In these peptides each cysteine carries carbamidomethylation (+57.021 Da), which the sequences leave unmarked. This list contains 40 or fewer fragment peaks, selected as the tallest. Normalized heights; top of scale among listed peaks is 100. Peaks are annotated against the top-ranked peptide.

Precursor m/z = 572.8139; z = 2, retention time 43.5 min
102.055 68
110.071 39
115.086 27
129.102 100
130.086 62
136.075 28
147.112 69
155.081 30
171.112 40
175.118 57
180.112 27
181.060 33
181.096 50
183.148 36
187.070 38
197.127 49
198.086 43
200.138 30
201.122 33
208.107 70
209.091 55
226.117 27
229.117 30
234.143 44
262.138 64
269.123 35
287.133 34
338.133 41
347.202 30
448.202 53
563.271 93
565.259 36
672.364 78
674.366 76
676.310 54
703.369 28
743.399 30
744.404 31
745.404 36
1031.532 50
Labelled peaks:
mz,ion
102.055,immonium E
129.102,y1-H2O
130.086,y1-NH3
147.112,y1
171.112,b2
234.143,y2
1031.532,y10
Ranked matches:
1. IGEGNVEIVSK (0.90)
Theoretical neutral mass: 1143.6136 Da
Precursor mass error: -0.3 ppm
Bond coverage: 4 of 10
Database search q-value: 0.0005
Protein match: Zinc finger CCCH domain-containing protein 14 (bma-sut-2, A0A0K0JQA8)
Location: 474-484
Protein's organism: Brugia malayi

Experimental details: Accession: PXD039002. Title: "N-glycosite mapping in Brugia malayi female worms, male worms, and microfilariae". Sample source (organism): Brugia malayi. The sample: material: microfilariae; time: microfilariae; treatment: PNGase F deglycosylation in 18O water; extract: total tryptic peptides (no enrichment). The proteins had been digested by trypsin. Tandem mass spectra were obtained on Q Exactive by means of HCD fragmentation.